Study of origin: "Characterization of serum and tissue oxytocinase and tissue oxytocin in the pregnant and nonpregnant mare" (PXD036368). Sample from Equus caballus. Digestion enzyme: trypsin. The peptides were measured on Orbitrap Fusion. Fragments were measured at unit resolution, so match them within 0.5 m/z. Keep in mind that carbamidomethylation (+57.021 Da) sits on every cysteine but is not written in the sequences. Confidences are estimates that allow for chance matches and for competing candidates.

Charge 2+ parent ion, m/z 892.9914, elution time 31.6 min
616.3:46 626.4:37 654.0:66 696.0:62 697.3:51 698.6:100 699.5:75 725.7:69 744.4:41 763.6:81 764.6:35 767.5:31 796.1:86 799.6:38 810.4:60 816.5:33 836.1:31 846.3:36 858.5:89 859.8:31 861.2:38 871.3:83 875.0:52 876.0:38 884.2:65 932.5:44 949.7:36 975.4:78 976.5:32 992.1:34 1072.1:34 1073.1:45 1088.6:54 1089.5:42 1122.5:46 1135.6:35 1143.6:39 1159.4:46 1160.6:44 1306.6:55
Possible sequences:
1. LKAEALAIETEAELQR | very likely, 90%
Modifications: none; Elemental formula: C77H133N21O27; Calculated monoisotopic mass: 1783.9680 Da; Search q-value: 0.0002; Species: Equus caballus; Stretches of unproven order: L1-L6, T10-E11, A12-R16
Identified fragments:
  616.3 y5
  626.4 b6
  697.3 b7
  810.4 b8
  846.3 y7
  884.2 precursor-H2O^2
  975.4 y8
  976.5 y8 13C
  1088.6 y9
  1089.5 y9 13C
  1159.4 y10